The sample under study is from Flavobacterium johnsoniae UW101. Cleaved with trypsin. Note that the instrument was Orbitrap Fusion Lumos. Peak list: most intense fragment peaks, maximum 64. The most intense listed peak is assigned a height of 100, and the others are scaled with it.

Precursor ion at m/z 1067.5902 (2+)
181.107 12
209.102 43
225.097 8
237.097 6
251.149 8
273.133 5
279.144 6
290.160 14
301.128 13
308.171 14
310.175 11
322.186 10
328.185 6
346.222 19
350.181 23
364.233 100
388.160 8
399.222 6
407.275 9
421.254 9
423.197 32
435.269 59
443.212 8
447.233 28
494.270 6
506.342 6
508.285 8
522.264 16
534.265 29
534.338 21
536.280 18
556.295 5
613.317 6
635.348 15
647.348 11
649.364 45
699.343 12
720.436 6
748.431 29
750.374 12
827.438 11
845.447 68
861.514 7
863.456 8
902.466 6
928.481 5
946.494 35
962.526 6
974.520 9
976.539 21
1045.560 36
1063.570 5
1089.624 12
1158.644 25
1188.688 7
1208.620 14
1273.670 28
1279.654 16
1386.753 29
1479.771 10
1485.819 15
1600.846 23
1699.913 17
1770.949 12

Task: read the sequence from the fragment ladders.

Precursor m/z = 1067.5902, charge = 2+, neutral mass = 2133.166 Da.

Reading the y ions from the C-terminus, with water plus a proton (19.018) as the start:
y2 310.175: +291.157 = a gap that may be K + Y (this step gives no order)
y3 447.233: +137.058 = H
y4 534.265: +87.032 = S
y5 647.348: +113.083 = L/I
y7 845.447: +198.099 = a gap that may be P + T (this step gives no order)
y8 946.494: +101.047 = T
y9 1045.560: +99.066 = V
y10 1158.644: +113.084 = L/I
y11 1273.670: +115.026 = D
y12 1386.753: +113.083 = L/I
y13 1485.819: +99.066 = V
y14 1600.846: +115.027 = D
y15 1699.913: +99.067 = V
y16 1770.949: +71.036 = A
Step from the last y ion to MH+: 363.22 = a gap (residues unknown)

b ladder as read from the N-terminus, with a proton (1.007) as the base:
b(n) 364.233: +363.226 = a gap (residues unknown)
b(n) 435.269: +71.036 = A
b(n) 534.338: +99.069 = V
b(n) 649.364: +115.026 = D
b(n) 748.431: +99.067 = V
b(n) 861.514: +113.083 = L/I
b(n) 976.539: +115.025 = D
b(n) 1089.624: +113.085 = L/I
b(n) 1188.688: +99.064 = V

Together the steps give <363.226>AVDVLDLVT<198.099>LSH<291.157>, with each open stretch written as its mass. I and L are not distinguished.

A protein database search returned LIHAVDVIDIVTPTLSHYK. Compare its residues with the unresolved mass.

363.226: LIH, 363.227 by calculation
198.099: PT, 198.100 by calculation
291.157: YK, 291.158 by calculation
The peptide's calculated mass is 2133.183 Da.

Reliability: 0.99
Marked peaks:
181.107,int(HA-CO)
209.102,int(HA)
225.097,int(SH)
251.149,int(IH)
273.133,int(HY-CO)
301.128,int(HY)
308.171,int(HAV)
310.175,y2
322.186,int(IHA)
328.185,int(DVI)
346.222,b3-H2O
364.233,b3
388.160,int(SHY)
399.222,int(VTPT)
407.275,a4
421.254,int(IHAV)
423.197,int(HAVD)
435.269,b4
443.212,int(DVID)
447.233,y3
506.342,a5
534.265,y4
534.338,b5
536.280,int(PTLSH)
647.348,y5
649.364,b6
699.343,int(PTLSHY)
720.436,a7
748.431,b7
827.438,y7-H2O
845.447,y7
861.514,b8
928.481,y8-H2O
946.494,y8
976.539,b9
1045.560,y9
1089.624,b10
1158.644,y10
1188.688,b11
1273.670,y11
1386.753,y12
1485.819,y13
1600.846,y14
1699.913,y15
1770.949,y16
Another precursor seems to contribute: SAFGYQSLAYAGLETGVKDR, charge 2, m/z 1067.02; its peaks: y9 974.520, y11 1208.620, y12 1279.654, y14 1479.771